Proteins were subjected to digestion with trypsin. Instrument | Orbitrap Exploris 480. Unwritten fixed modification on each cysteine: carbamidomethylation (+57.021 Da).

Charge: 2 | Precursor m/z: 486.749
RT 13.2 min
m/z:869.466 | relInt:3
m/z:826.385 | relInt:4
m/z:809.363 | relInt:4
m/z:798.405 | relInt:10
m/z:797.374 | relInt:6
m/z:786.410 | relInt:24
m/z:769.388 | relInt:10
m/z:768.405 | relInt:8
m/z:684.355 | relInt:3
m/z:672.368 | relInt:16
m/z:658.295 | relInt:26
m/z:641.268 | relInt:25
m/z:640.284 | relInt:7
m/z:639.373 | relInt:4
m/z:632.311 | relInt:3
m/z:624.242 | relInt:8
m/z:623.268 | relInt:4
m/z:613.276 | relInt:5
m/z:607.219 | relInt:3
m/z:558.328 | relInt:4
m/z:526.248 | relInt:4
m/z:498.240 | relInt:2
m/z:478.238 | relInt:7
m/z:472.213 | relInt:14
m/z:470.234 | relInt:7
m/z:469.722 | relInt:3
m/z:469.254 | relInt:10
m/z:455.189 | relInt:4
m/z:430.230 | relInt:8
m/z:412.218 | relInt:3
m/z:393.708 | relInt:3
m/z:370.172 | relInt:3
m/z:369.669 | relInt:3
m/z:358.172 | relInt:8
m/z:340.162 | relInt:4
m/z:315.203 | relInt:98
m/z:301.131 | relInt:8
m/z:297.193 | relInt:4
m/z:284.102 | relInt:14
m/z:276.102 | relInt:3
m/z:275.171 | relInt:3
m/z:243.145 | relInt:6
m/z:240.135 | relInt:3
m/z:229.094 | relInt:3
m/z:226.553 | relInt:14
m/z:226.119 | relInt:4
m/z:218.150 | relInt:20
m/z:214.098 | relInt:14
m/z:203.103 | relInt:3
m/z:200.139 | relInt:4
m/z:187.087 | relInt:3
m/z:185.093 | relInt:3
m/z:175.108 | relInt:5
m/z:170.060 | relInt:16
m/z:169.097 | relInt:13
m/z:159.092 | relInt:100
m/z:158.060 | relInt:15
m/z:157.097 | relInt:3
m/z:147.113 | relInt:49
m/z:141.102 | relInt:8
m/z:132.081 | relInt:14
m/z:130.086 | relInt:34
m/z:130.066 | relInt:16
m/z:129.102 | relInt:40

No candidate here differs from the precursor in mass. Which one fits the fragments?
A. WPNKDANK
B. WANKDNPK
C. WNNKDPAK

C; WNNKDPAK.

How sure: confident, 99%
Assignments: 129.102 -> y1-H2O, 130.086 -> y1-NH3, 141.102 -> PA-CO internal, 147.113 -> y1, 159.092 -> immonium W, 169.097 -> PA internal, 200.139 -> y2-H2O, 218.150 -> y2, 229.094 -> NN internal, 243.145 -> NK internal, 284.102 -> b2-NH3, 297.193 -> y3-H2O, 301.131 -> b2, 315.203 -> y3, 358.172 -> NKD internal, 393.708 -> y7(2+), 412.218 -> y4-H2O, 430.230 -> y4, 472.213 -> NNKD internal, 478.238 -> precursor-NH3(2+), 558.328 -> y5, 640.284 -> b5-H2O, 641.268 -> b5-NH3, 658.295 -> b5, 672.368 -> y6, 768.405 -> y7-H2O, 769.388 -> y7-NH3, 786.410 -> y7, 809.363 -> b7-NH3, 826.385 -> b7